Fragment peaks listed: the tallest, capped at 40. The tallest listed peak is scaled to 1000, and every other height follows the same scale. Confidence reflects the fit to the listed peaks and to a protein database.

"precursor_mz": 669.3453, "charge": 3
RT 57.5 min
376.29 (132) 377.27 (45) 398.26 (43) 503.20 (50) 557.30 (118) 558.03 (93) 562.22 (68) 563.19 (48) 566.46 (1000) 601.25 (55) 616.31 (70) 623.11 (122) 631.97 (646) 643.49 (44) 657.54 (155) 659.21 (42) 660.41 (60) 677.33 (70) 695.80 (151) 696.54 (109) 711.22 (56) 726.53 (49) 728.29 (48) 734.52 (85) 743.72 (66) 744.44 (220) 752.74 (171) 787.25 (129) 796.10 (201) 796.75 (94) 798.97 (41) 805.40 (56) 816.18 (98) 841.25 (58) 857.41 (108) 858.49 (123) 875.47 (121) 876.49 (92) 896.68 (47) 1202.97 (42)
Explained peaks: 376.29 = y1 +K[TMT6plex], 562.22 = y2 +W, 677.33 = y3 +D, 805.40 = y4 +Q, 566.46 = y7++ +PTQ, 631.97 = y8++ +M, 695.80 = y9++ +Q, 752.74 = y10++ +L, 796.10 = y11++ +S, 503.20 = b5, 616.31 = b6 +L, 744.44 = b7 +Q, 875.47 = b8 +M, 601.25 = b11++ +PTQ, 816.18 = b14++ +QDW, 660.41 = y3-NH3, 557.30 = y7-H2O++, 398.26 = b4-H2O, 857.41 = b8-H2O, 377.27 = y1 M+1
Proposed peptide: SQSLSLQMPTQQDWK[TMT6plex]
Certainty: confident
Modified residues: a TMT 6/10/11-plex tag on K15
Theoretical neutral mass: 2005.0142 Da
Explained intensity: 69%
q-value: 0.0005
Organism: Mus musculus
Neutral mass: 2005.014 Da
Residues whose order the peaks leave open: S1-L4, P9-Q11

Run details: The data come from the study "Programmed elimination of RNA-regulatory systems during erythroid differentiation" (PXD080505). Species in the dataset: Homo sapiens and Mus musculus. Sorted reticulocytes lysed in urea, reduced/alkylated, chloroform-methanol precipitated, Trypsin/LysC digested, TMT labeled, pooled, basic pH reversed-phase fractionated (12 fractions), nanoLC on Accucore C18, Orbitrap Lumos/Ascend with FAIMS in SPS-MS3 mode. Digestion was done with trypsin. These are CID spectra. Fragments were measured at unit resolution, so match them within 0.5 m/z.